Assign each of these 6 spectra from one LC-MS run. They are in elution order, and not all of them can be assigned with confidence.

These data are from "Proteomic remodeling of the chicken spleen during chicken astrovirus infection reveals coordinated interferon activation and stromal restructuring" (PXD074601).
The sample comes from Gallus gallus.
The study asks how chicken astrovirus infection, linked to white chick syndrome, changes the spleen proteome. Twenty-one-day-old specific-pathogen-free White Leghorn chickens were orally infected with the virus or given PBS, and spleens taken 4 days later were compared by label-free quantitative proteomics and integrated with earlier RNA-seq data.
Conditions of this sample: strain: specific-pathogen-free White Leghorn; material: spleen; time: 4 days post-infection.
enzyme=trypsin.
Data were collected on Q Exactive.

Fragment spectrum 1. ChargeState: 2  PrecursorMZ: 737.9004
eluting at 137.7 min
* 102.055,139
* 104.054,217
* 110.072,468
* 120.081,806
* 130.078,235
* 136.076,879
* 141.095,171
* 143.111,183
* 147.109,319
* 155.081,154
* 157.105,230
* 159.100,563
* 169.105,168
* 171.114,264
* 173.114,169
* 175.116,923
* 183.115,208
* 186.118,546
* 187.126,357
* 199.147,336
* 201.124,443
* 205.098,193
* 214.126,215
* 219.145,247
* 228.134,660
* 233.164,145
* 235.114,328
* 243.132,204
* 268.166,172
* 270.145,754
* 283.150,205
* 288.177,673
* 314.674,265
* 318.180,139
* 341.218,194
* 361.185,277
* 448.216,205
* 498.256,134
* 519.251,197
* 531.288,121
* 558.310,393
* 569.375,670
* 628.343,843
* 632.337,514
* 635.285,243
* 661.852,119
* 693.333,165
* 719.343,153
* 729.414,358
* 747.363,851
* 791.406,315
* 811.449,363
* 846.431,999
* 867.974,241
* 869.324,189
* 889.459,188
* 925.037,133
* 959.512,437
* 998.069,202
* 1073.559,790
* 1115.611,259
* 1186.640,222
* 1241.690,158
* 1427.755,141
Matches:
#1 SSLLNLVDLAGSER selected as M+1 (confidence 0.98)
Monoisotopic mass: 1472.7835 Da
Bond coverage: 9 of 13
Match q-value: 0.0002
Source protein: Kinesin family member 15 (KIF15, A0A8V0Z5V9)
Species: Gallus gallus
Precursor neutral mass: 1473.786 Da (M+1 peak)
Order not fixed by the main ion series: S1-L3, G11-E13
Peak assignments:
* 102.055,139 = immonium E
* 104.054,217 = unknown
* 110.072,468 = unknown
* 120.081,806 = unknown
* 130.078,235 = unknown
* 136.076,879 = unknown
* 141.095,171 = unknown
* 143.111,183 = unknown
* 147.109,319 = unknown
* 155.081,154 = unknown
* 157.105,230 = unknown
* 159.100,563 = unknown
* 169.105,168 = unknown
* 171.114,264 = unknown
* 173.114,169 = unknown
* 175.116,923 = y1
* 183.115,208 = unknown
* 186.118,546 = unknown
* 187.126,357 = unknown
* 199.147,336 = unknown
* 201.124,443 = unknown
* 205.098,193 = unknown
* 214.126,215 = unknown
* 219.145,247 = unknown
* 228.134,660 = unknown
* 233.164,145 = unknown
* 235.114,328 = unknown
* 243.132,204 = unknown
* 268.166,172 = unknown
* 270.145,754 = b3-H2O
* 283.150,205 = unknown
* 288.177,673 = unknown
* 314.674,265 = unknown
* 318.180,139 = unknown
* 341.218,194 = LLN internal
* 361.185,277 = unknown
* 448.216,205 = y4
* 498.256,134 = b5-NH3
* 519.251,197 = y5
* 531.288,121 = unknown
* 558.310,393 = unknown
* 569.375,670 = unknown
* 628.343,843 = unknown
* 632.337,514 = y6
* 635.285,243 = unknown
* 661.852,119 = unknown
* 693.333,165 = unknown
* 719.343,153 = unknown
* 729.414,358 = unknown
* 747.363,851 = y7
* 791.406,315 = unknown
* 811.449,363 = unknown
* 846.431,999 = y8
* 867.974,241 = unknown
* 869.324,189 = unknown
* 889.459,188 = unknown
* 925.037,133 = unknown
* 959.512,437 = y9
* 998.069,202 = unknown
* 1073.559,790 = y10
* 1115.611,259 = unknown
* 1186.640,222 = y11
* 1241.690,158 = unknown
* 1427.755,141 = unknown

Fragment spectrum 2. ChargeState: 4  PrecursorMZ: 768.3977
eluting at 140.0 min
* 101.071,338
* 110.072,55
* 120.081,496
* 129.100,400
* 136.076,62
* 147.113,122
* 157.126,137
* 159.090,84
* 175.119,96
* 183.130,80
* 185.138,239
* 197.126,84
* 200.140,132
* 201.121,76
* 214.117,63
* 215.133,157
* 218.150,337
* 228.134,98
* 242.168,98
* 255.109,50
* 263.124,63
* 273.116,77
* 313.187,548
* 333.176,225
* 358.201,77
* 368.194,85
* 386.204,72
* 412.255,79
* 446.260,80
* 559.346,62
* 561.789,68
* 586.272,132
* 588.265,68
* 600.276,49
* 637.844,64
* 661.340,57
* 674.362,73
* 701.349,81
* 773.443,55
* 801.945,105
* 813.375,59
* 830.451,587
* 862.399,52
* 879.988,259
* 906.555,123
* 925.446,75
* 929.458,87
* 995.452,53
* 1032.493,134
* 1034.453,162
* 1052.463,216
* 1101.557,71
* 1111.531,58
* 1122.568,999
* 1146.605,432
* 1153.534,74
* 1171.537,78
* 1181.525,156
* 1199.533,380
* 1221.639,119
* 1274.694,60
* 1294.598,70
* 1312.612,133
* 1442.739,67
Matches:
#1 ELASQHDVDGFLVGGASLKPEFVDIIN[Deamidated]AK (confidence 0.99)
Monoisotopic mass: 3069.5659 Da
Precursor error: -1.4 ppm
Bond coverage: 15 of 28
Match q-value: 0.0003
Source protein: Triosephosphate isomerase (TPI1, P00940)
Species: Gallus gallus
Precursor neutral mass: 3069.562 Da
Order not fixed by the main ion series: E1-D9, G15-L18, P20-F22
Peak assignments:
* 101.071,338 = immonium Q
* 110.072,55 = immonium H
* 120.081,496 = immonium F
* 129.100,400 = unknown
* 136.076,62 = unknown
* 147.113,122 = y1
* 157.126,137 = unknown
* 159.090,84 = unknown
* 175.119,96 = unknown
* 183.130,80 = unknown
* 185.138,239 = unknown
* 197.126,84 = unknown
* 200.140,132 = y2-H2O
* 201.121,76 = y2-NH3
* 214.117,63 = VGG internal
* 215.133,157 = unknown
* 218.150,337 = y2
* 228.134,98 = unknown
* 242.168,98 = unknown
* 255.109,50 = unknown
* 263.124,63 = unknown
* 273.116,77 = unknown
* 313.187,548 = unknown
* 333.176,225 = y3
* 358.201,77 = unknown
* 368.194,85 = unknown
* 386.204,72 = unknown
* 412.255,79 = unknown
* 446.260,80 = y4
* 559.346,62 = y5
* 561.789,68 = unknown
* 586.272,132 = unknown
* 588.265,68 = PEFVD internal
* 600.276,49 = b11++
* 637.844,64 = y11++
* 661.340,57 = unknown
* 674.362,73 = y6
* 701.349,81 = PEFVDI internal
* 773.443,55 = y7
* 801.945,105 = y15++
* 813.375,59 = unknown
* 830.451,587 = y16++
* 862.399,52 = b8-H2O
* 879.988,259 = y17++
* 906.555,123 = unknown
* 925.446,75 = unknown
* 929.458,87 = unknown
* 995.452,53 = b9
* 1032.493,134 = unknown
* 1034.453,162 = b10-H2O
* 1052.463,216 = b10
* 1101.557,71 = unknown
* 1111.531,58 = unknown
* 1122.568,999 = unknown
* 1146.605,432 = y10
* 1153.534,74 = unknown
* 1171.537,78 = a11
* 1181.525,156 = b11-H2O
* 1199.533,380 = b11
* 1221.639,119 = unknown
* 1274.694,60 = y11
* 1294.598,70 = b12-H2O
* 1312.612,133 = b12
* 1442.739,67 = unknown

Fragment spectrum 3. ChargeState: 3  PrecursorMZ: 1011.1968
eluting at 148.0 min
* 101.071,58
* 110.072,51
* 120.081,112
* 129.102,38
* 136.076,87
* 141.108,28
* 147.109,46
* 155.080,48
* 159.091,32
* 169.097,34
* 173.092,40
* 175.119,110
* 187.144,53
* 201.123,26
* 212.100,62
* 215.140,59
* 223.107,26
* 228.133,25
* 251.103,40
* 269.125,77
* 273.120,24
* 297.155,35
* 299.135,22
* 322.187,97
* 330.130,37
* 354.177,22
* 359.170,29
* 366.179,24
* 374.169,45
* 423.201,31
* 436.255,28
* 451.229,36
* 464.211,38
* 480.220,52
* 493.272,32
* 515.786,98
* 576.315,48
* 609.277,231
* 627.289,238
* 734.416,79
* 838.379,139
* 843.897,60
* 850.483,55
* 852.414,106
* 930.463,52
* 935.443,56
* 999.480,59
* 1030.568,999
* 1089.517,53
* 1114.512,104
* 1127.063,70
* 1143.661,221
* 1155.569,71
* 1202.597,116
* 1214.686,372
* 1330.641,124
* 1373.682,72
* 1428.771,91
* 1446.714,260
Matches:
#1 GPGGPGGFPGGPPGLQSGQTIALPAQGLIEFR selected as M+1 (confidence 0.98)
Monoisotopic mass: 3029.5723 Da
Bond coverage: 19 of 31
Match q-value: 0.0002
Source protein: Purine rich element binding protein B (LOC107049543, A0A8V0ZEG5)
Species: Gallus gallus
Precursor neutral mass: 3030.569 Da (M+1 peak)
Order not fixed by the main ion series: G1-P2, P9-G11, P13-G14, S17-I21, P24-Q26, G27-I29
Peak assignments:
* 101.071,58 = immonium Q
* 110.072,51 = unknown
* 120.081,112 = immonium F
* 129.102,38 = unknown
* 136.076,87 = unknown
* 141.108,28 = unknown
* 147.109,46 = unknown
* 155.080,48 = b2
* 159.091,32 = unknown
* 169.097,34 = PA internal
* 173.092,40 = unknown
* 175.119,110 = y1
* 187.144,53 = TI-CO internal
* 201.123,26 = unknown
* 212.100,62 = b3
* 215.140,59 = TI internal
* 223.107,26 = unknown
* 228.133,25 = unknown
* 251.103,40 = unknown
* 269.125,77 = b4
* 273.120,24 = QSG internal
* 297.155,35 = PAQ internal
* 299.135,22 = unknown
* 322.187,97 = y2
* 330.130,37 = unknown
* 354.177,22 = PAQG internal
* 359.170,29 = PGGF internal
* 366.179,24 = b5
* 374.169,45 = SGQT internal
* 423.201,31 = b6
* 436.255,28 = unknown
* 451.229,36 = y3
* 464.211,38 = unknown
* 480.220,52 = b7
* 493.272,32 = unknown
* 515.786,98 = y9++
* 576.315,48 = unknown
* 609.277,231 = b8-H2O
* 627.289,238 = b8
* 734.416,79 = y6
* 838.379,139 = b11
* 843.897,60 = unknown
* 850.483,55 = unknown
* 852.414,106 = unknown
* 930.463,52 = unknown
* 935.443,56 = b12
* 999.480,59 = unknown
* 1030.568,999 = y9
* 1089.517,53 = b14
* 1114.512,104 = unknown
* 1127.063,70 = unknown
* 1143.661,221 = y10
* 1155.569,71 = unknown
* 1202.597,116 = b15
* 1214.686,372 = y11
* 1330.641,124 = b16
* 1373.682,72 = unknown
* 1428.771,91 = unknown
* 1446.714,260 = unknown

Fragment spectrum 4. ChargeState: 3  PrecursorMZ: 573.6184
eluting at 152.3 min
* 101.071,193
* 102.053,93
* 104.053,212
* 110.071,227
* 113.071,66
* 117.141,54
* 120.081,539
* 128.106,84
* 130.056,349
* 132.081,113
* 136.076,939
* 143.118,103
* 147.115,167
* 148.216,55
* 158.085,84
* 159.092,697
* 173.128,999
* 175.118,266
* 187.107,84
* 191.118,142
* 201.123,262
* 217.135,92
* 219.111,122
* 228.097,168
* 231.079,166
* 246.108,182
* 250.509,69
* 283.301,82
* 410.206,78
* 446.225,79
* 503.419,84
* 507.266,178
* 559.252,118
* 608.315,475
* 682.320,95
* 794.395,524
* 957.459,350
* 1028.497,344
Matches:
#1 TVSSAMIAYWTNFAR selected as M+1 (confidence 0.99)
Monoisotopic mass: 1716.8294 Da
Bond coverage: 8 of 14
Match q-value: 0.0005
Source protein: Carboxylic ester hydrolase (CEL, A0A8V1ALS7)
Species: Gallus gallus
Precursor neutral mass: 1717.833 Da (M+1 peak)
Order not fixed by the main ion series: T1-V2, S3-A5, M6-I7, N12-A14
Peak assignments:
* 101.071,193 = unknown
* 102.053,93 = unknown
* 104.053,212 = immonium M
* 110.071,227 = unknown
* 113.071,66 = unknown
* 117.141,54 = unknown
* 120.081,539 = immonium F
* 128.106,84 = unknown
* 130.056,349 = unknown
* 132.081,113 = unknown
* 136.076,939 = immonium Y
* 143.118,103 = unknown
* 147.115,167 = unknown
* 148.216,55 = unknown
* 158.085,84 = unknown
* 159.092,697 = immonium W
* 173.128,999 = a2
* 175.118,266 = y1
* 187.107,84 = VS internal
* 191.118,142 = FA-CO internal
* 201.123,262 = b2
* 217.135,92 = unknown
* 219.111,122 = FA internal
* 228.097,168 = SSA-H2O internal
* 231.079,166 = unknown
* 246.108,182 = SSA internal
* 250.509,69 = unknown
* 283.301,82 = unknown
* 410.206,78 = unknown
* 446.225,79 = b5
* 503.419,84 = unknown
* 507.266,178 = y4
* 559.252,118 = b6-H2O
* 608.315,475 = y5
* 682.320,95 = unknown
* 794.395,524 = y6
* 957.459,350 = y7
* 1028.497,344 = y8

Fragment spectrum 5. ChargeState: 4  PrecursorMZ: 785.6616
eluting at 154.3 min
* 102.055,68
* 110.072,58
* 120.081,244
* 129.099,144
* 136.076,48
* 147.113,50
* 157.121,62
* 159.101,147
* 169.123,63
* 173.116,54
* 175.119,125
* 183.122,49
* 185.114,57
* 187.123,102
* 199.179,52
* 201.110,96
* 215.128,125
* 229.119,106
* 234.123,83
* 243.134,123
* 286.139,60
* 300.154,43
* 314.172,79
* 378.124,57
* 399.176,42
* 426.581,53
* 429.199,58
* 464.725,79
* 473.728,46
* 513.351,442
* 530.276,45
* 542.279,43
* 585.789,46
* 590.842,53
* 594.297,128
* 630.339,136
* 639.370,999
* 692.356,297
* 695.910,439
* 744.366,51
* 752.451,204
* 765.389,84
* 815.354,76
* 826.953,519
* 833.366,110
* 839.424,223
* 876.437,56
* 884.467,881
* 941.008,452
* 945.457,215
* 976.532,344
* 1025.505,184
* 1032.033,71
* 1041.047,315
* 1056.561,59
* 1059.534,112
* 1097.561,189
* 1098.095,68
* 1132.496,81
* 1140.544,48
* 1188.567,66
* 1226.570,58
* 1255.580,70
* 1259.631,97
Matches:
#1 KDGN[Deamidated]ASGTTLLEALDC[Methylthio]ILPPTRPTDKPLR (confidence 0.80)
#2 something else (confidence 0.20)
Precursor neutral mass: 3138.617 Da
Peak assignments:
* 102.055,68 = immonium E
* 110.072,58 = unknown
* 120.081,244 = unknown
* 129.099,144 = unknown
* 136.076,48 = unknown
* 147.113,50 = unknown
* 157.121,62 = unknown
* 159.101,147 = unknown
* 169.123,63 = unknown
* 173.116,54 = unknown
* 175.119,125 = y1
* 183.122,49 = unknown
* 185.114,57 = unknown
* 187.123,102 = unknown
* 199.179,52 = unknown
* 201.110,96 = unknown
* 215.128,125 = unknown
* 229.119,106 = LD internal
* 234.123,83 = unknown
* 243.134,123 = LE internal
* 286.139,60 = unknown
* 300.154,43 = ALD internal
* 314.172,79 = LEA internal
* 378.124,57 = unknown
* 399.176,42 = unknown
* 426.581,53 = y11+++
* 429.199,58 = EALD internal
* 464.725,79 = b10-H2O++
* 473.728,46 = b10++
* 513.351,442 = y4
* 530.276,45 = b11++
* 542.279,43 = unknown
* 585.789,46 = b12-H2O++
* 590.842,53 = y10++
* 594.297,128 = unknown
* 630.339,136 = unknown
* 639.370,999 = y11++
* 692.356,297 = unknown
* 695.910,439 = y12++
* 744.366,51 = b15++
* 752.451,204 = y13++
* 765.389,84 = unknown
* 815.354,76 = b9-H2O
* 826.953,519 = y14++
* 833.366,110 = b9
* 839.424,223 = unknown
* 876.437,56 = b25+++
* 884.467,881 = y15++
* 941.008,452 = y16++
* 945.457,215 = unknown
* 976.532,344 = y17++
* 1025.505,184 = unknown
* 1032.033,71 = y18-H2O++
* 1041.047,315 = y18++
* 1056.561,59 = unknown
* 1059.534,112 = b11
* 1097.561,189 = unknown
* 1098.095,68 = unknown
* 1132.496,81 = unknown
* 1140.544,48 = unknown
* 1188.567,66 = b12
* 1226.570,58 = unknown
* 1255.580,70 = unknown
* 1259.631,97 = unknown

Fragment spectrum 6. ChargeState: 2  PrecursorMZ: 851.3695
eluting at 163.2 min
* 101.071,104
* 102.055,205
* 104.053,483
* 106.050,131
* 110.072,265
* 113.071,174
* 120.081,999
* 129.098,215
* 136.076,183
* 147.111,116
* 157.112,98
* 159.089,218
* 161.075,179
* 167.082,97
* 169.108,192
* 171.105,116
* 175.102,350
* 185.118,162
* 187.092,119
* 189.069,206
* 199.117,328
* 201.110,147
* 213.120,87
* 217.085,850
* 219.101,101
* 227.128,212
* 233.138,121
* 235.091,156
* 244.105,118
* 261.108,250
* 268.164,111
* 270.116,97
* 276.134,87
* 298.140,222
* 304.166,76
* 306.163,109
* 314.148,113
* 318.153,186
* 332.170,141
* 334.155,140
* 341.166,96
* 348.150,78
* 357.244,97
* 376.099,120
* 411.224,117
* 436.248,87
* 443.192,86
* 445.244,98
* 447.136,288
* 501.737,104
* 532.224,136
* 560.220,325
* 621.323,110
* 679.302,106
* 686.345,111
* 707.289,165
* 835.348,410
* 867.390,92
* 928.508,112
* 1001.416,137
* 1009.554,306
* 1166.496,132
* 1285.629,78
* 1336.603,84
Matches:
#1 C[Methylthio]PEALFQPSFLGMES (confidence 0.50)
#2 C[Methylthio]PEAIFQPSFLGMES (confidence 0.50)
Leucine and isoleucine cannot be told apart here.
Precursor neutral mass: 1700.724 Da
Peak assignments, taking the likeliest candidate:
* 101.071,104 = immonium Q
* 102.055,205 = immonium E
* 104.053,483 = immonium M
* 106.050,131 = y1
* 110.072,265 = unknown
* 113.071,174 = unknown
* 120.081,999 = immonium F
* 129.098,215 = unknown
* 136.076,183 = unknown
* 147.111,116 = unknown
* 157.112,98 = unknown
* 159.089,218 = unknown
* 161.075,179 = unknown
* 167.082,97 = unknown
* 169.108,192 = unknown
* 171.105,116 = unknown
* 175.102,350 = unknown
* 185.118,162 = unknown
* 187.092,119 = unknown
* 189.069,206 = unknown
* 199.117,328 = unknown
* 201.110,147 = unknown
* 213.120,87 = unknown
* 217.085,850 = unknown
* 219.101,101 = unknown
* 227.128,212 = unknown
* 233.138,121 = unknown
* 235.091,156 = y2
* 244.105,118 = unknown
* 261.108,250 = unknown
* 268.164,111 = unknown
* 270.116,97 = unknown
* 276.134,87 = unknown
* 298.140,222 = PEA internal
* 304.166,76 = unknown
* 306.163,109 = unknown
* 314.148,113 = unknown
* 318.153,186 = unknown
* 332.170,141 = unknown
* 334.155,140 = unknown
* 341.166,96 = unknown
* 348.150,78 = unknown
* 357.244,97 = unknown
* 376.099,120 = b3
* 411.224,117 = PEAL internal
* 436.248,87 = unknown
* 443.192,86 = unknown
* 445.244,98 = PSFL internal
* 447.136,288 = b4
* 501.737,104 = unknown
* 532.224,136 = a5
* 560.220,325 = b5
* 621.323,110 = unknown
* 679.302,106 = unknown
* 686.345,111 = unknown
* 707.289,165 = b6
* 835.348,410 = b7
* 867.390,92 = y8
* 928.508,112 = unknown
* 1001.416,137 = b9-H2O
* 1009.554,306 = unknown
* 1166.496,132 = b10
* 1285.629,78 = unknown
* 1336.603,84 = b12